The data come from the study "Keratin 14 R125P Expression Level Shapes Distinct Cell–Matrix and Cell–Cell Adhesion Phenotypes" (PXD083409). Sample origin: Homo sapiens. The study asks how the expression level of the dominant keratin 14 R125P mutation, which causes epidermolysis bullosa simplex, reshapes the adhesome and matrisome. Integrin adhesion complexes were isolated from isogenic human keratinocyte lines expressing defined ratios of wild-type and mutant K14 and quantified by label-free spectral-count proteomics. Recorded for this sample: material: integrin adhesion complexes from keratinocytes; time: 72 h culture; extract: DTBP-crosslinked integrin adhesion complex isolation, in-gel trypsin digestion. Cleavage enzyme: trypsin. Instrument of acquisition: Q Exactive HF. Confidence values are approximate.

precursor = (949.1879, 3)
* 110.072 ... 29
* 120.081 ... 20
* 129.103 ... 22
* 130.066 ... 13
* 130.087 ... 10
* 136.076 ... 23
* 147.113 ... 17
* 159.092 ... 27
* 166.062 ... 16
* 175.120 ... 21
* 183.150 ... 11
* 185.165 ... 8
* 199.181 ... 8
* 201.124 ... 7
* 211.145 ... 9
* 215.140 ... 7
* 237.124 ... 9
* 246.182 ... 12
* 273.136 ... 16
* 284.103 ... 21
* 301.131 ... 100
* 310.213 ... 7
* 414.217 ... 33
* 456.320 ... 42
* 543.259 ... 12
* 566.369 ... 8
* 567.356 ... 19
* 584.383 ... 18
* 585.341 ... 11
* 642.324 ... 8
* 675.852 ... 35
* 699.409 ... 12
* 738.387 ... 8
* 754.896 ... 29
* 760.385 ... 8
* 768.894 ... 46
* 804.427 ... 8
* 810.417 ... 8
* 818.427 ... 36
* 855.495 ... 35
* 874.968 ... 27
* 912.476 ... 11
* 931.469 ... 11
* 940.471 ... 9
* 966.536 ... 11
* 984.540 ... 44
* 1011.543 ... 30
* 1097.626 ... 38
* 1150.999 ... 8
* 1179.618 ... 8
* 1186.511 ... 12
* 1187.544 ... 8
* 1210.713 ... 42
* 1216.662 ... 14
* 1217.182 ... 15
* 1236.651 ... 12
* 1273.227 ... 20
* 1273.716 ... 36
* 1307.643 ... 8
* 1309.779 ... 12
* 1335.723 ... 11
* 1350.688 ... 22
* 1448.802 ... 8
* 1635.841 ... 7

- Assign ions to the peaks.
  immonium H = 110.072 | y1-18 = 129.103 | y1-17 = 130.087 | immonium Y = 136.076 | y1 = 147.113 | immonium W = 159.092 | int PI-28 = 183.150 | int PI = 211.145 | y2 = 246.182 | a2 = 273.136 | b2 = 301.131 | int PIV = 310.213 | b3 = 414.217 | y4 = 456.320 | b4 = 543.259 | y5-17 = 567.356 | y5 = 584.383 | b5 = 642.324 | b12(2+) = 675.852 | y6 = 699.409 | b13-17(2+) = 760.385 | b13(2+) = 768.894 | b14(2+) = 818.427 | y8 = 855.495 | b15(2+) = 874.968 | b7 = 912.476 | y9-18 = 966.536 | y9 = 984.540 | b8 = 1011.543 | y10 = 1097.626 | b10 = 1179.618 | y11 = 1210.713 | y22(2+) = 1216.662 | b11 = 1236.651 | y23(2+) = 1273.227 | y12 = 1309.779 | b12 = 1350.688 | b14 = 1635.841

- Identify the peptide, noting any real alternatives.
  YHIEVNRVPAGNWVLIEGVDQPIVK
Match confidence: 99%
Alternative assignments: none

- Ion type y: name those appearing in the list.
  y1, y2, y4, y5, y6, y8, y9, y10, y11, y12, y22 and y23.

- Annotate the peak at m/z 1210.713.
  The ion y11 gives the peak at m/z 1210.713; it corresponds to the last 11 residues (LIEGVDQPIVK), charge 1+.

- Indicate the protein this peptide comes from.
  116 kDa U5 small nuclear ribonucleoprotein component (EFTUD2, Q15029), residues 537 to 561.